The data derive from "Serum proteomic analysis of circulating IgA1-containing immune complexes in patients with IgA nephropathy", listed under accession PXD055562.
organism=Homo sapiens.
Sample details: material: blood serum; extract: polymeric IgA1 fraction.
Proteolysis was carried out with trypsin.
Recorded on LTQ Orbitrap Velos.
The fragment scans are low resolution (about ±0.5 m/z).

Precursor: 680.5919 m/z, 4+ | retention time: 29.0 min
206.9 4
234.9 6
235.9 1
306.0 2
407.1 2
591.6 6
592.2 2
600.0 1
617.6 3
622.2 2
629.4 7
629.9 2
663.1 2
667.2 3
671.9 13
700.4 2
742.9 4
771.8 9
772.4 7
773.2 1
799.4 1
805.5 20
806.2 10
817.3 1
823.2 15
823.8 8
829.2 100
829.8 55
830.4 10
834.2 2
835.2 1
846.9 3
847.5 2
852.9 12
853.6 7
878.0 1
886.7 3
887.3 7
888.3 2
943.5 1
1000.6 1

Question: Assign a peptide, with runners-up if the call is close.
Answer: YAATSQVLLPSKDVMQGTDEHVVCK
Conf.: 99%

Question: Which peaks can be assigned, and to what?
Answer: 829.2 -> y7, 829.8 -> y15-17^2 or y15-18^2, 805.5 -> y22^3, 852.9 -> y24^3, 806.2 -> a8, 771.8 -> y21^3, 629.4 -> y17^3, 591.6 -> y16^3, 234.9 -> b2, 206.9 -> a2, 742.9 -> y20^3, 834.2 -> b8, 835.2 -> b8+i